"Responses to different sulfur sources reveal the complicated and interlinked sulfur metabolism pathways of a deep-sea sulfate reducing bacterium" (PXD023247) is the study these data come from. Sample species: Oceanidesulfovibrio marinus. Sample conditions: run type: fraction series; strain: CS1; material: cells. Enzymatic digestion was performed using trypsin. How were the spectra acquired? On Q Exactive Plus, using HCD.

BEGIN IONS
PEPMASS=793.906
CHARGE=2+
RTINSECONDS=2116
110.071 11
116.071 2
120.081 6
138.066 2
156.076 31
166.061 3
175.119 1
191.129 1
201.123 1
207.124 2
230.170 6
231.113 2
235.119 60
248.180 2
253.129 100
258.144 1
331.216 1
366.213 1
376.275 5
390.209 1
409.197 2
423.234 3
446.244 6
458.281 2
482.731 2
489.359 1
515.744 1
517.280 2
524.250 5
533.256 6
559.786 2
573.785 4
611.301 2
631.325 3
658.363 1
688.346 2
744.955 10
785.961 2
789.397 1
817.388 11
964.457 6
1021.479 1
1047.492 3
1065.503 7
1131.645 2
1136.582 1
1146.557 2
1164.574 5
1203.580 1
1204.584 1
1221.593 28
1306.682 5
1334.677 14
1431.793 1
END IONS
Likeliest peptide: [+229.1629]-TDANGEFTVGIPH
Probability correct: 99%
PTMs: a TMT 6/10/11-plex tag on the N-terminus | Monoisotopic mass: 1585.7939 Da | Share of listed intensity explained: 84% | Backbone bonds with an ion: 12 of 12 | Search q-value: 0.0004 | Source protein: DUF4198 domain-containing protein (DQK91_18590, A0A6P1ZCS2) | Residues: 225-237 | Peptide ends: one end was not made by the enzyme | Stretches of unproven order: none
Interpreted peaks: 110.071 is H immonium; 120.081 is F immonium; 138.066 is y1-H2O; 156.076 is y1; 201.123 is int(TV); 230.170 is whole tag; 235.119 is y2-H2O; 253.129 is y2; 258.144 is int(TVG); 331.216 is b1; 366.213 is y3; 423.234 is y4; 446.244 is b2; 517.280 is b3; 631.325 is b4; 688.346 is b5; 789.397 is a6; 817.388 is b6; 964.457 is b7; 1047.492 is b8-H2O; 1065.503 is b8; 1136.582 is a9; 1146.557 is b9-H2O; 1164.574 is b9; 1203.580 is b10-H2O; 1204.584 is b10-H2O M+1; 1221.593 is b10; 1306.682 is a11; 1334.677 is b11